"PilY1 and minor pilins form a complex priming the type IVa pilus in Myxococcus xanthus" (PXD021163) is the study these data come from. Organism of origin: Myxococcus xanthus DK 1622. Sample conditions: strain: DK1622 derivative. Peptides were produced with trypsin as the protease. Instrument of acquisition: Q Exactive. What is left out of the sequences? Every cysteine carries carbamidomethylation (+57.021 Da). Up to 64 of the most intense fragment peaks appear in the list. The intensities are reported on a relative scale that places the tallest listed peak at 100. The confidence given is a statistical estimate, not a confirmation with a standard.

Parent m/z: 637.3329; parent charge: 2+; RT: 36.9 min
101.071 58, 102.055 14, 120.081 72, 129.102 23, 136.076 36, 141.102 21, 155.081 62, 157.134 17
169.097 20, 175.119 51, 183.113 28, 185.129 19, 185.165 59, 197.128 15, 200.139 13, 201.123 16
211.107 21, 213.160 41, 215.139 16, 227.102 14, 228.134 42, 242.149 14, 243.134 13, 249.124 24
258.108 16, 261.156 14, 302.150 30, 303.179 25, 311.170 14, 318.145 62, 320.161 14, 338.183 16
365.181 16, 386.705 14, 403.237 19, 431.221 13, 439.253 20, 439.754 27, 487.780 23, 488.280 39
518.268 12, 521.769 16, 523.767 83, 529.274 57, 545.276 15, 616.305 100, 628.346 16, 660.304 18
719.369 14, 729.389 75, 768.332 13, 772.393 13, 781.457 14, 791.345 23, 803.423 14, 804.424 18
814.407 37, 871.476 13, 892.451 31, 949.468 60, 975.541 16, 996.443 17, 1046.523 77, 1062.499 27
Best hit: LNPGYLSPEQR
P(correct): 0.99
Modified residues: none
Chemical formula: C56H88N16O18
Theoretical neutral mass: 1272.6463 Da
Precursor error: +3.9 ppm
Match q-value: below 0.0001
Stretches of unproven order: L1-N2, P8-E9
Identified fragments: y1 (175.119) | y2 (303.179) | y4 (529.274) | y5 (616.305) | y6 (729.389) | y7 (892.451) | y8 (949.468) | y9 (1046.523) | y9++ (523.767) | b2 (228.134) | b5 (545.276) | b2-NH3 (211.107) | b4-NH3 (365.181) | a2 (200.139) | PGY internal (318.145) | Q immonium (101.071) | E immonium (102.055) | Y immonium (136.076)